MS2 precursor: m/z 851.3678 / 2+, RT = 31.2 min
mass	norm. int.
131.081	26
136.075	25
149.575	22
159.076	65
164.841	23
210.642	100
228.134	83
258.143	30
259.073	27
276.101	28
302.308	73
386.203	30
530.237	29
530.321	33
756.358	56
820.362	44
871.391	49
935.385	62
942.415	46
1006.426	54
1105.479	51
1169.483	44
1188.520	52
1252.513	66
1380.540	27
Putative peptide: SAVQM[+15.9949]YADYM[+15.9949]TSFR
Reliability: secure, 99%
Next best: none
Modified residues: oxidation on M5 and oxidation on M10 | Chemical formula: C73H108N18O25S2 | Calculated monoisotopic mass: 1700.7174 Da | Share of listed intensity explained: 40% | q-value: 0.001 | Observed mass: 1700.721 Da | Order not shown by the fragments: S1-A2, Y9-S12, F13-R14
Ions assigned: 820.362 [y6]; 935.385 [y7]; 1006.426 [y8]; 1169.483 [y9]; 159.076 [b2]; 258.143 [b3]; 386.203 [b4]; 1380.540 [b12]; 871.391 [y7-CH4SO]; 131.081 [a2]; 136.075 [imm Y]

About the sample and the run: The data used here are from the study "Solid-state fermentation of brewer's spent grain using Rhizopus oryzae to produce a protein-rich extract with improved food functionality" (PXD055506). The study covers Hordeum vulgare and Rhizopus arrhizus. Sample details: treatment: solid-state fermentation with Rhizopus oryzae; material: brewer's spent grain. Digested with trypsin. Which instrument and fragmentation? Q Exactive HF and HCD.